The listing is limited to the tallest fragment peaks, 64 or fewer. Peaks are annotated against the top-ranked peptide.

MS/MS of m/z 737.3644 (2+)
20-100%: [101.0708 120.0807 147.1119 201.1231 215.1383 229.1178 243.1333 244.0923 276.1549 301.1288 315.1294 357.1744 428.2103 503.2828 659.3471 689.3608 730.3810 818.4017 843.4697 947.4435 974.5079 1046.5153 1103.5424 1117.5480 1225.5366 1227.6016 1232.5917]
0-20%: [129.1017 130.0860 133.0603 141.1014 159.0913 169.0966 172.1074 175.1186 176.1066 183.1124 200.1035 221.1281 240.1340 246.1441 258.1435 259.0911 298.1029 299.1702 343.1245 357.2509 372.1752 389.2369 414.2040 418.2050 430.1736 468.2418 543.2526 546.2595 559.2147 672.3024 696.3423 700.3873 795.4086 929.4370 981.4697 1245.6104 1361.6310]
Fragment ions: {"imm(Q)": 101.0708, "y1-H2O": 129.1017, "y1-NH3": 130.0860, "y1": 147.1119, "imm(W)": 159.0913, "int. QA-CO": 172.1074, "int. QA": 200.1035, "a2": 201.1231, "int. IE-CO": 215.1383, "b2": 229.1178, "int. IE": 243.1333, "int. DQ": 244.0923, "y2-H2O": 258.1435, "int. EE": 259.0911, "y2": 276.1549, "int. QAV": 299.1702, "int. WN": 301.1288, "int. DQA": 315.1294, "b3": 357.1744, "y3": 389.2369, "b4": 428.2103, "int. EWN": 430.1736, "y4": 503.2828, "int. EWNI": 543.2526, "int. EEWN": 559.2147, "y11-NH3^2": 672.3024, "y5": 689.3608, "y6": 818.4017, "y7-H2O": 929.4370, "y7": 947.4435, "y8": 1046.5153, "y9": 1117.5480, "y10-H2O": 1227.6016, "y10": 1245.6104}
Best candidate: IDQAVEEWNIEK - very high
Modified residues: none
Formula: C65H100N16O23
Error: -0.3 ppm
Bonds covered: 10 of 11
Stretches of unproven order: I1-D2

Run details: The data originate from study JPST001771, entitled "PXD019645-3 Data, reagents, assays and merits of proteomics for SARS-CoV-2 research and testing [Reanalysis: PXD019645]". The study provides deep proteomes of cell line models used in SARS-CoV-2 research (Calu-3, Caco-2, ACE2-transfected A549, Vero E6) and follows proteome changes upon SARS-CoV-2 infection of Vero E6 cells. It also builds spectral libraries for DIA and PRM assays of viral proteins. Experimental condition: material: cells. Digestion of the proteins employed trypsin. Mass spectrometer used: Orbitrap Fusion Lumos.